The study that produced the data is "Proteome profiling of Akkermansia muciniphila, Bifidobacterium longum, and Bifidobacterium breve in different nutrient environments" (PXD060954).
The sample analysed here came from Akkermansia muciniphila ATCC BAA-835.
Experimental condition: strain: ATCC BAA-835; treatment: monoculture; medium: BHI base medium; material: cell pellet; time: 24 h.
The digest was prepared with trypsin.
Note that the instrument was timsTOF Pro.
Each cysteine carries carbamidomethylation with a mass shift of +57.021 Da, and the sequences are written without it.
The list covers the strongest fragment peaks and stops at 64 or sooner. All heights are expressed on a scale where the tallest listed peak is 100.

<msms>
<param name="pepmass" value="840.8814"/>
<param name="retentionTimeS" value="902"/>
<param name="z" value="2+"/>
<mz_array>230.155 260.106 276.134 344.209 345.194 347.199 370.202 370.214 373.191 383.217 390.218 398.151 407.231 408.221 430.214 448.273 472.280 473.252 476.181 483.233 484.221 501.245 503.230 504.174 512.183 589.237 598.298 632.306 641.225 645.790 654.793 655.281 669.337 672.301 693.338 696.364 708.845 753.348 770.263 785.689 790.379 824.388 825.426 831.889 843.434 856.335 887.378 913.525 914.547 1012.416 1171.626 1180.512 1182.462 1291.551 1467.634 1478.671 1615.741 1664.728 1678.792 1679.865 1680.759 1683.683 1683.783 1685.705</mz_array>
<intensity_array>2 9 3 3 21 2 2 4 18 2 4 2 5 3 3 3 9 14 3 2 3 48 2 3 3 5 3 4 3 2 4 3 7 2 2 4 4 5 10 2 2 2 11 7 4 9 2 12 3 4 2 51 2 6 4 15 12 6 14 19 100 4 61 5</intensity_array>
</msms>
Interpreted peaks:
y3	407.231
y6	856.335
y8	1012.416
y10	1180.512
y11^2	654.793
y13	1478.671
b3	260.106
b4	373.191
b5	501.245
b6	598.298
b7	669.337
b9	825.426
y2-H2O	276.134
y5-CH4SO	632.306
y11-NH3	1291.551
y11-H2O^2	645.790
b5-H2O	483.233
b5-NH3	484.221
a4	345.194
a5	473.252
prec	1680.759
Candidate: MAGLQPAGVCCEIM(ox)K
Confidence: 99%
Modified residues: oxidation on M14 | Formula: C68H117N19O22S4 | Calculated monoisotopic mass: 1679.7503 Da | Backbone bonds with an ion: 8 of 14 | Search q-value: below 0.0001 | Species: Akkermansia muciniphila | Measured neutral mass: 1679.748 Da | Residues whose order the peaks leave open: M1-A2, G8-V9, C10-E12, I13-K15